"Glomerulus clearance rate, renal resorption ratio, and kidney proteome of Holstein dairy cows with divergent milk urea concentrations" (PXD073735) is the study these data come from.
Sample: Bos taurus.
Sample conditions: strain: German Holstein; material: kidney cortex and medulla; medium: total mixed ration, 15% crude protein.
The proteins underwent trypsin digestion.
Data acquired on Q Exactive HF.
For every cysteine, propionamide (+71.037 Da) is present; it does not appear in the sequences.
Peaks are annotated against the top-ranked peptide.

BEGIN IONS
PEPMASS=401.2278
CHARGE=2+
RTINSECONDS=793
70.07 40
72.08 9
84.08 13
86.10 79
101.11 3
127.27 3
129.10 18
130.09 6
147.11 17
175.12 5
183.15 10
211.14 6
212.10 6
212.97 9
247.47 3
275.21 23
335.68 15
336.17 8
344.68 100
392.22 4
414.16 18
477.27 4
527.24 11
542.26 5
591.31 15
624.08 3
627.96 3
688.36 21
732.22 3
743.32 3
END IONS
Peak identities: y1 at 147.11, y2 at 275.21, y4 at 477.27, y5 at 591.31, y6 at 688.36, y6++ at 344.68, b2 at 211.14, b5 at 527.24, y1-H2O at 129.10, y1-NH3 at 130.09, y6-H2O++ at 335.68, y6-NH3++ at 336.17, a2 at 183.15, precursor-H2O++ at 392.22, internal PN at 212.10, internal PNSD at 414.16, internal PNSDK at 542.26, immonium P at 70.07, immonium K-NH3 at 84.08, immonium L/I at 86.10, immonium K at 101.11
Suggested sequence: LPNSDKK (confidence 99%)
Mods: none | Formula: C34H60N10O12 | Calculated mass: 800.4392 Da | Precursor mass error: +2.3 ppm | Share of listed intensity explained: 91% | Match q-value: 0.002 | Observed mass: 800.441 Da | Residues whose order the peaks leave open: S4-D5